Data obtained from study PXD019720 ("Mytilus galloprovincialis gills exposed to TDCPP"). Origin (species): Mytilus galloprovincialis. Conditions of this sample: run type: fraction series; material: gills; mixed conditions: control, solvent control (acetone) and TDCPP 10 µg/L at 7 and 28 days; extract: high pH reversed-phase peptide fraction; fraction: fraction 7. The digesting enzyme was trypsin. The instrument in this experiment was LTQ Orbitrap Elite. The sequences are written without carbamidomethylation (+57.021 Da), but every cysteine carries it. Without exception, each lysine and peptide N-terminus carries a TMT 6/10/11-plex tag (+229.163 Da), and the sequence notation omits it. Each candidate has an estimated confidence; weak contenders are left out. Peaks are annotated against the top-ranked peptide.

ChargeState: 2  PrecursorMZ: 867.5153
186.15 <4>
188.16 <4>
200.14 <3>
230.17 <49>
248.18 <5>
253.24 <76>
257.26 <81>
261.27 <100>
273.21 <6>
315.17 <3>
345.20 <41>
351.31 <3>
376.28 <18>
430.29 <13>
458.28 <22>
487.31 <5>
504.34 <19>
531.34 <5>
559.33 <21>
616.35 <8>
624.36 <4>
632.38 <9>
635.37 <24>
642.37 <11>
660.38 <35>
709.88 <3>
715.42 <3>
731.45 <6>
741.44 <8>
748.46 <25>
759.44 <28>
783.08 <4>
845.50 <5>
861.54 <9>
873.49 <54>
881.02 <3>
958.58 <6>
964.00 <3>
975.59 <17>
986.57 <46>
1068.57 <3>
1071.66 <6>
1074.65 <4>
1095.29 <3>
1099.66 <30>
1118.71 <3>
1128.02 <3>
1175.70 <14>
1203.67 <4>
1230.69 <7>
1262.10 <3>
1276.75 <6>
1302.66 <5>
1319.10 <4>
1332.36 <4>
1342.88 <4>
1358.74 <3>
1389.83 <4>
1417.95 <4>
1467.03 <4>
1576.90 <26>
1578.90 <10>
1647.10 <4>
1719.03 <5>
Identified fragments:
  376.28 y1 +K
  504.34 y2 +Q
  635.37 y3 +M
  748.46 y4 +L
  861.54 y5 +L
  975.59 y6 +N
  1074.65 y7 +V
  1175.70 y8 +T
  1276.75 y9 +T
  1389.83 y10 +L
  345.20 b1 +D
  458.28 b2 +L
  559.33 b3 +T
  660.38 b4 +T
  759.44 b5 +V
  873.49 b6 +N
  986.57 b7 +L
  1099.66 b8 +L
  1230.69 b9 +M
  1358.74 b10 +Q
  487.31 y2-NH3
  642.37 b4-H2O
  741.44 b5-H2O
  430.29 a2
  531.34 a3
  632.38 a4
  731.45 a5
  845.50 a6
  958.58 a7
  1071.66 a8
  315.17 int(TVN)
  230.17 intact tag
Sequences that fit:
#1 DLTTVNLLMQK: 0.99
Molecular formula: C71[13C]8H138N16[15N]2O22S
Calculated mass: 1733.0163 Da
Mass error: -0.1 ppm
Intensity explained: 58%
Cleavages seen: 10 of 10
Species: Mytilus galloprovincialis